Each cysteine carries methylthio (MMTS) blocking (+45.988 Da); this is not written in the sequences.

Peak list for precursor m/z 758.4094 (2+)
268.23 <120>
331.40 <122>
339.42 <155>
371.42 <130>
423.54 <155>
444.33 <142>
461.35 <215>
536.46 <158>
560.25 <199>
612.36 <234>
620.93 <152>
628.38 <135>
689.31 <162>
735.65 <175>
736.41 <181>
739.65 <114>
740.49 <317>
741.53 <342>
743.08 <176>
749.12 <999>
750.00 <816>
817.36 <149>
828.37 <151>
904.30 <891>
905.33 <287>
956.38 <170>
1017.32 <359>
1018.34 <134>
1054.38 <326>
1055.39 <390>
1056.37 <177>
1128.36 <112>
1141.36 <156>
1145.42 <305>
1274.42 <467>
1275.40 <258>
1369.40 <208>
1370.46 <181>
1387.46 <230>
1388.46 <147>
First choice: KIEQLSQEVNAEK
Reliability: 90%
Mods: none; Molecular formula: C64H110N18O24; Theoretical neutral mass: 1514.7940 Da; Precursor mass error: +6.7 ppm; Source protein: Ribosome-binding protein 1 (BEMITA_LOCUS13219, A0A9P0F936); Protein positions: 680-692; Protein's organism: Bemisia tabaci; Neutral mass: 1514.804 Da
Fragment annotation: y5 560.25 | b5 612.36 | b11^2 620.93 | y6 689.31 | parent-H2O^2 749.12 | y7 817.36 | y8 904.30 | y8+i 905.33 | b8 956.38 | y9 1017.32 | y9+i 1018.34 | b9 1055.39 | b9+i 1056.37 | y10-NH3 1128.36 | y10 1145.42 | y11 1274.42 | y11+i 1275.40 | b12 1369.40 | b12+i 1370.46 | y12 1387.46 | y12+i 1388.46

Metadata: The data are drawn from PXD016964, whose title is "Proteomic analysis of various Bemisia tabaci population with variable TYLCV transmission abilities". The sample was prepared from Bemisia tabaci. Recorded for this sample: material: whole adult insects; medium: cotton seedlings. The enzyme used for digestion was trypsin. The spectra were recorded on LTQ Orbitrap Velos. Fragment masses are of low resolution, good to about 0.5 m/z.